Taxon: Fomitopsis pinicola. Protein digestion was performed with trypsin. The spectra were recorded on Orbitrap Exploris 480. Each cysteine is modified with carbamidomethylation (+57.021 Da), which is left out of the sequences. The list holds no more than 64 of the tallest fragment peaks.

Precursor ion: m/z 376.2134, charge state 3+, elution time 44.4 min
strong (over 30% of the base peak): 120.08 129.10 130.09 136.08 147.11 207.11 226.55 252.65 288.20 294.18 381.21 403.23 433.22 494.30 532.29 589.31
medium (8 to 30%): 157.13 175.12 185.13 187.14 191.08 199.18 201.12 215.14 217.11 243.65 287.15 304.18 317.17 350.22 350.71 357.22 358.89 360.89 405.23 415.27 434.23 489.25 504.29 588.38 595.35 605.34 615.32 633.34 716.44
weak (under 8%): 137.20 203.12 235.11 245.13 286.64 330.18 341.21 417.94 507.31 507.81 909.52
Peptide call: FREVTLSFK
Confidence in the match: very high
Alternative assignments: -
Calculated monoisotopic mass: 1125.6182 Da; Explained intensity: 45%; Bond coverage: 7 of 8; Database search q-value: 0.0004; Precursor neutral mass: 1125.618 Da; Stretches of unproven order: F1-R2
Identified fragments: y1 147.11 | y2 294.18 | y3 381.21 | y4 494.30 | y5 595.35 | b2 304.18 | b3 433.22 | b3++ 217.11 | b4 532.29 | b5 633.34 | b5++ 317.17 | y1-H2O 129.10 | y1-NH3 130.09 | y7-H2O++ 403.23 | b2-NH3 287.15 | b5-H2O 615.32 | a3 405.23 | a4 504.29 | imm F 120.08